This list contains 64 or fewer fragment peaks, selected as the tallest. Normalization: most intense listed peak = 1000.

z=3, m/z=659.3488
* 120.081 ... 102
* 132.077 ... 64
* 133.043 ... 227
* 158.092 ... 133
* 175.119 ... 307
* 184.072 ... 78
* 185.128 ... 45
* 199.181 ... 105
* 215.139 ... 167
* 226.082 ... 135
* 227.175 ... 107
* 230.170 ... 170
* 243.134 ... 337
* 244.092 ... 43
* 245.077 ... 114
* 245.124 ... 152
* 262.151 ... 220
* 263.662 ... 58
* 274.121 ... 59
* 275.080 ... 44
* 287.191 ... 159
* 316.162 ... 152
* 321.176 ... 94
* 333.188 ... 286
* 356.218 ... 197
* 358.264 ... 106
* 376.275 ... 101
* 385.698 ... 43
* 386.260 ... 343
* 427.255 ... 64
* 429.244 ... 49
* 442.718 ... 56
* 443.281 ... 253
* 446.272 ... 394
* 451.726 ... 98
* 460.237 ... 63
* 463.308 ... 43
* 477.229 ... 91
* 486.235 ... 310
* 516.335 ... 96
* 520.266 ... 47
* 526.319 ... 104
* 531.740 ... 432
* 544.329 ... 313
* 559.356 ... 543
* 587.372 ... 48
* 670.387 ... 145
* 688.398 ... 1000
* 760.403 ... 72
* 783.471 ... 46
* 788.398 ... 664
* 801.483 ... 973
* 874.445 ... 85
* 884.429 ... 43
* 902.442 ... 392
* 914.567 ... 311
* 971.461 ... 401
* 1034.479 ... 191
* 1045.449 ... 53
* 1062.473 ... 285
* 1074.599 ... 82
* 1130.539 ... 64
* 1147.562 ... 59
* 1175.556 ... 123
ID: (+229.16)-GVGTDENC(+57.02)LIEILASR (prob. 99%)
Modifications: a TMT 6/10/11-plex tag on the N-terminus and carbamidomethylation on C8 | Molecular formula: C80[13C]4H143N22[15N]O29S | Monoisotopic mass: 1975.0247 Da | Mass error: -0.1 ppm | Bond coverage: 14 of 15 | From protein: Annexin A10 (ANXA10, Q9UJ72) | Residues whose order the peaks leave open: D5-E6
Explained peaks:
133.04	Imm-C(cam)
158.09	y1-NH3
175.12	y1
185.13	int(LA)
199.18	int(LI-CO)
215.14	int(IE-CO)
226.08	int(EN-H2O)
227.18	int(LI)
230.17	intact tag
243.13	int(IE)
244.09	int(EN)
245.08	int(DE)
245.12	y2-NH3
262.15	y2
274.12	int(C(+57.02)L)
275.08	int(NC(+57.02))
287.19	b1
316.16	y3-NH3
333.19	y3
356.22	int(LIE)
358.26	a2
386.26	b2
427.26	int(EILA)
429.24	y4-NH3
443.28	b3
446.27	y4
516.34	a4
526.32	b4-H2O
544.33	b4
559.36	y5
670.39	y6-H2O
688.40	y6
760.40	a6
783.47	y7-H2O
788.40	b6
801.48	y7
874.45	a7
884.43	b7-H2O
902.44	b7
914.57	y8
1034.48	a8
1045.45	b8-NH3
1062.47	b8
1074.60	y9
1147.56	a9
1175.56	b9

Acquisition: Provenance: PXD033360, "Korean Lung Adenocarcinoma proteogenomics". In terms of species, the sample is from Homo sapiens. Digest: trypsin. Fragmentation by HCD; spectra measured on Q Exactive.